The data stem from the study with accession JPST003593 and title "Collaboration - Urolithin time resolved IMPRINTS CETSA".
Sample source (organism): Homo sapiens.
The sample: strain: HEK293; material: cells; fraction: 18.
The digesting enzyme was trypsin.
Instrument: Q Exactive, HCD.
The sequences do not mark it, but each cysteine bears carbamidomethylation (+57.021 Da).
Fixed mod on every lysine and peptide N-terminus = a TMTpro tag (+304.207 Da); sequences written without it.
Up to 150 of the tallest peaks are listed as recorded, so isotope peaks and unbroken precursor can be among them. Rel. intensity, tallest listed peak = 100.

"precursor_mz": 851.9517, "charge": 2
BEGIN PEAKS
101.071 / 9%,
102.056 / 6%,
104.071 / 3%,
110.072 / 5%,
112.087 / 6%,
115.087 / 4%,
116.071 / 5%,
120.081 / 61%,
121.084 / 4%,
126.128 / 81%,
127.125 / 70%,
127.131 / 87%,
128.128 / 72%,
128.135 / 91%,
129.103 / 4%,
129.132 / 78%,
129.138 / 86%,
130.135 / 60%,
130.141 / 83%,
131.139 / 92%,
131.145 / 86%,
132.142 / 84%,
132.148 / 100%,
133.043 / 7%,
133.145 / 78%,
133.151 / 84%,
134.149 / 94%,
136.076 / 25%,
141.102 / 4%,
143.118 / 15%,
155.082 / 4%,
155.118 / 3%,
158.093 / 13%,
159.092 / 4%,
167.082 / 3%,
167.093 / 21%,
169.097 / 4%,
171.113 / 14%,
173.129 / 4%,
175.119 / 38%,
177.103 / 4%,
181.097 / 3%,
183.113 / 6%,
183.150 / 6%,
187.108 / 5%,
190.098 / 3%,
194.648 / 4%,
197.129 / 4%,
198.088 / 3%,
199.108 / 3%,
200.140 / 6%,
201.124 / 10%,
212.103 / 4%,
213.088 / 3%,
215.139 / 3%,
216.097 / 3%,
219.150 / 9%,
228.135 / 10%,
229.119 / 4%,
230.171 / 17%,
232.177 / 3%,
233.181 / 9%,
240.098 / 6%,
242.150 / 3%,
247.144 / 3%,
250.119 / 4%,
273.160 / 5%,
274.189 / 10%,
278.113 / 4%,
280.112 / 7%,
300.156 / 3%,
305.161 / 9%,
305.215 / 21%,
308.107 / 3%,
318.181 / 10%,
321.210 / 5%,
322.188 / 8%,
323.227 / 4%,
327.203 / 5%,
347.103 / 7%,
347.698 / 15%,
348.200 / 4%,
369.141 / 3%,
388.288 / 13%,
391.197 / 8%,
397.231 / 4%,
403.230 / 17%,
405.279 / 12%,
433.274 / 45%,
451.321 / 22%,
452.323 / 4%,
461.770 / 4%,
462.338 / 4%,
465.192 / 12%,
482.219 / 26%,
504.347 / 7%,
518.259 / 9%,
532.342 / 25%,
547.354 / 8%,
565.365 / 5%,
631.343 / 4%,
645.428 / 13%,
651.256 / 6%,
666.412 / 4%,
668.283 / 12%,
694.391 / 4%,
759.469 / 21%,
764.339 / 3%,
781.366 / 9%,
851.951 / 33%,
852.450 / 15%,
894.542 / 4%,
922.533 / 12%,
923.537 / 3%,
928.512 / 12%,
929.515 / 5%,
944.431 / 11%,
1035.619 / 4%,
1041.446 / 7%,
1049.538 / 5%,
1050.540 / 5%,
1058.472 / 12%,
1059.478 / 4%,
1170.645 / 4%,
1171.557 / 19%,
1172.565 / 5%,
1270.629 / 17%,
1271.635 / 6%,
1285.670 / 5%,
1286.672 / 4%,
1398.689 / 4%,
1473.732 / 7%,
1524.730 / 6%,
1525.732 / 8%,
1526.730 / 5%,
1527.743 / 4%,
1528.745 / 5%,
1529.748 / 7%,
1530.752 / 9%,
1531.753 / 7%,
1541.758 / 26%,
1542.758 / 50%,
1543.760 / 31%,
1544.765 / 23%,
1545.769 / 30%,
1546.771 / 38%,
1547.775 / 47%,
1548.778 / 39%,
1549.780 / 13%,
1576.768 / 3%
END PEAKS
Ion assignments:
175.119  y(1)
322.188  y(2)
482.219  y(3)
668.283  y(5)
781.366  y(6)
944.431  y(7)
1058.472  y(8)
1171.557  y(9)
1270.629  y(10)
433.274  b(1)
532.342  b(2)
645.428  b(3)
759.469  b(4)
922.533  b(5)
1035.619  b(6)
158.093  y(1)-NH3
305.161  y(2)-NH3
465.192  y(3)-NH3
651.256  y(5)-NH3
764.339  y(6)-NH3
1041.446  y(8)-NH3
405.279  a(1)
504.347  a(2)
894.542  a(5)
851.951  parent++
300.156  internal LGE
327.203  internal VLN
347.103  internal GEC
391.197  internal LNY
101.071  Imm-Q
102.056  Imm-E
112.087  Imm-R-NH3
120.081  Imm-F
133.043  Imm-C(cam)
136.076  Imm-Y
305.215  cleaved tag
126.128  reporter ion
127.125  reporter ion
127.131  reporter ion
128.128  reporter ion
128.135  reporter ion
129.132  reporter ion
129.138  reporter ion
130.135  reporter ion
130.141  reporter ion
131.139  reporter ion
131.145  reporter ion
132.142  reporter ion
132.148  reporter ion
133.145  reporter ion
133.151  reporter ion
134.149  reporter ion
121.084  Imm-F M+1
852.450  parent++ M+1
923.537  b(5) M+1
1059.478  y(8) M+1
1172.565  y(9) M+1
1271.635  y(10) M+1
Potential peptides:
- QVLNYLGECFR - confident, 99%
Precursor mass error: +3.2 ppm
Matched intensity: 70%
Protein's organism: Homo sapiens
Neutral mass: 1701.889 Da
Residues whose order the peaks leave open: G7-E8